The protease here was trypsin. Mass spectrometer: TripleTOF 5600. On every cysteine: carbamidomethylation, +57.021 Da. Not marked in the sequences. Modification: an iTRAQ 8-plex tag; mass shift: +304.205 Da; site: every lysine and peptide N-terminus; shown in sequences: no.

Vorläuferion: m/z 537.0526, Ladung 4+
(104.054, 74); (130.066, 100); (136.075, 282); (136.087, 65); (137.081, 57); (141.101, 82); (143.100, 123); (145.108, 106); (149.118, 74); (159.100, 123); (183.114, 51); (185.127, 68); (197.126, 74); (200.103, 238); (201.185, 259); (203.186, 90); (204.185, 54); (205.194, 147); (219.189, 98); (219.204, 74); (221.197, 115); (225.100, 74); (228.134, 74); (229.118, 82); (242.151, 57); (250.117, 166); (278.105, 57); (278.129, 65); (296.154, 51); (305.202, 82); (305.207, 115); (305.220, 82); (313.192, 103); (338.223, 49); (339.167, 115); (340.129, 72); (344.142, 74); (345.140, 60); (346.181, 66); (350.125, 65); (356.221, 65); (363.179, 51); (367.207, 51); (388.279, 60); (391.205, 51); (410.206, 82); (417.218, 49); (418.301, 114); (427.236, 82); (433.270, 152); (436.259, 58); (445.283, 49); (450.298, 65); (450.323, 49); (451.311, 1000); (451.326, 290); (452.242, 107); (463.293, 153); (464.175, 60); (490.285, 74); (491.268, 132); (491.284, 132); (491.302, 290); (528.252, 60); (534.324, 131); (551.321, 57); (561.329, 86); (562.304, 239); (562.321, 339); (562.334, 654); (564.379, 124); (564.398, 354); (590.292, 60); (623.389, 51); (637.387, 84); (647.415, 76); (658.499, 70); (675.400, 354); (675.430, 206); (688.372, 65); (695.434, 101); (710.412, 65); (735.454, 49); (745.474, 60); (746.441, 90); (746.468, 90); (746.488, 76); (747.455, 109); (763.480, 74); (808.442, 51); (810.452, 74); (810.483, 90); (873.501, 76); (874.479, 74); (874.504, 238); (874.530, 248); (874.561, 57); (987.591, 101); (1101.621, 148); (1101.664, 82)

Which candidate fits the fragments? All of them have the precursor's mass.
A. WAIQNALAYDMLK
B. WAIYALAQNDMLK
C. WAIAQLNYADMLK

C
Matched ions (b and y): 8 for A, 8 for B and 11 for C.

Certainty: 99%
Peak labels:
104.054 immonium M
136.075 immonium Y
305.207 whole tag
451.311 y(1)
463.293 a(1)
464.175 int NYAD
491.284 b(1)
534.324 a(2)
562.334 b(2)
564.398 y(2)
647.415 a(3)
675.400 b(3)
695.434 y(3)
746.441 b(4)
810.483 y(4)
874.504 b(5)
987.591 b(6)
1101.621 b(7)